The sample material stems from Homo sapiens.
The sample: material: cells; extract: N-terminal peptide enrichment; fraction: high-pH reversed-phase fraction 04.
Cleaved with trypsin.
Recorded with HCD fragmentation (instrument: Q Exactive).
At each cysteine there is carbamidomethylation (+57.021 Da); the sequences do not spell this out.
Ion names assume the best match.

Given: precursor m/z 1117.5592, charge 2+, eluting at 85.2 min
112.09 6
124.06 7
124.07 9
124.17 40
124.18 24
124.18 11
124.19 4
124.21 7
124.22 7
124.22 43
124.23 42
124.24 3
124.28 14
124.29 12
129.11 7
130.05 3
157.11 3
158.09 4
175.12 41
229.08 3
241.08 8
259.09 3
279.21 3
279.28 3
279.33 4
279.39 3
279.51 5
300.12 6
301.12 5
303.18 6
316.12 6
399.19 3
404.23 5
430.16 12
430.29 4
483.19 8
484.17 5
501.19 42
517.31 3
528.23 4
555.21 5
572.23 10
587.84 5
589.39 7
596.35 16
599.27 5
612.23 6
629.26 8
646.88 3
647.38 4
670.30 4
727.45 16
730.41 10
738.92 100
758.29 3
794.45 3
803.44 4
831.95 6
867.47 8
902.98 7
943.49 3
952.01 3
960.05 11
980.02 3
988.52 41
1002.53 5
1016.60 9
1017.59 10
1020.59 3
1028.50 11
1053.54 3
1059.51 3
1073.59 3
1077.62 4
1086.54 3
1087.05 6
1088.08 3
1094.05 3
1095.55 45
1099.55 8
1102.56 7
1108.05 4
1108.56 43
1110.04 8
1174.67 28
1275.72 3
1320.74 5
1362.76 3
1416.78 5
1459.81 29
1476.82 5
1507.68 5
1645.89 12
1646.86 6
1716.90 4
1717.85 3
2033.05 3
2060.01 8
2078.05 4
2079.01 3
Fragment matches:
175.12	y1
303.18	y3
404.23	y4
517.31	y5
727.45	y7
596.35	y12(2+)
646.88	y13(2+)
1476.82	y15
738.92	y15(2+)
803.44	y16(2+)
831.95	y17(2+)
867.47	y18(2+)
902.98	y19(2+)
988.52	y21(2+)
130.05	b1
259.09	b2
316.12	b3
430.16	b4
501.19	b5
572.23	b6
629.26	b7
758.29	b8
1507.68	b16
2060.01	b22
157.11	y1-H2O
158.09	y1-NH3
1020.59	y10-NH3
1077.62	y11-NH3
1174.67	y12-NH3
587.84	y12-NH3(2+)
1275.72	y13-NH3
1362.76	y14-NH3
1459.81	y15-NH3
730.41	y15-NH3(2+)
1645.89	y17-NH3
1716.90	y18-NH3
241.08	b2-H2O
483.19	b5-H2O
484.17	b5-NH3
555.21	b6-NH3
612.23	b7-NH3
1108.56	precursor-H2O(2+)
301.12	internal EGN
112.09	imm R-NH3
647.38	y13(2+) iso1
Best hit: [+42.0106]-SEGNAAGEPSTPGGPRPLLTGAR, firm, 99%
Molecular formula: C93H152N30O34
Calculated mass: 2233.1087 Da
Mass error: -2.2 ppm
Bonds covered: 15 of 22
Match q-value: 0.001
Measured neutral mass: 2233.104 Da